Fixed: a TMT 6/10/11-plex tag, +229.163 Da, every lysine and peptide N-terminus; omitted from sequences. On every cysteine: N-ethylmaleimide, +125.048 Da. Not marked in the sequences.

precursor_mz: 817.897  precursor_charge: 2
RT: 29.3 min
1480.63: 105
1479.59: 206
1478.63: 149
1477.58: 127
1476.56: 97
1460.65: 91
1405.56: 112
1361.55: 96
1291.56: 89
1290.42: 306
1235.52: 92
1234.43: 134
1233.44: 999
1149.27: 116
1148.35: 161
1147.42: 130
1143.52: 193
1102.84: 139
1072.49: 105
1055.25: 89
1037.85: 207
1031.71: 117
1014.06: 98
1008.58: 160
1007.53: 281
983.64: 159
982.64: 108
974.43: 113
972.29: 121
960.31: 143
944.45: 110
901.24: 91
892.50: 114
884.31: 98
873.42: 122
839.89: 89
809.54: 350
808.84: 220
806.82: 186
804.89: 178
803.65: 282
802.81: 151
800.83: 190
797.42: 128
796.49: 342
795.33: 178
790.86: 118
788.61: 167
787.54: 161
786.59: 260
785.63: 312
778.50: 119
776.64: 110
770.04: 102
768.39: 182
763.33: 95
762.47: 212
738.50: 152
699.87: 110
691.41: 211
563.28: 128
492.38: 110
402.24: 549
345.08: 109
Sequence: DFAQACQDAGVR
Confidence in the match: secure, 99%
Modifications: only the fixed ones; Intensity explained: 35%; Cleavages seen: 8 of 11; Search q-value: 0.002; Measured neutral mass: 1633.779 Da; Cleavage: one end was not made by the enzyme; Residues whose order the peaks leave open: C6-D8, A9-G10
Peak identities:
- 402.24: y4+
- 873.42: y7+ +CQD
- 944.45: y8+ +A
- 1072.49: y9+ +Q
- 1143.52: y10+ +A
- 1290.42: y11+ +F
- 345.08: b1+ +D
- 492.38: b2+ +F
- 563.28: b3+ +A
- 691.41: b4+ +Q
- 762.47: b5+ +A
- 1233.44: b8+ +CQD
- 1361.55: b10+ +AG
- 1460.65: b11+ +V
- 808.84: parent-H2O++
- 763.33: b5+ 13C
- 1234.43: b8+ 13C
- 1291.56: y11+ 13C

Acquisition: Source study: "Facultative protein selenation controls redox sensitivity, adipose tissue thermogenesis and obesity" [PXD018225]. In terms of species, the sample is from Mus musculus. Peptides were generated by digestion with trypsin. Instrument: LTQ Orbitrap Velos, CID. The fragment scans are low resolution (about ±0.5 m/z).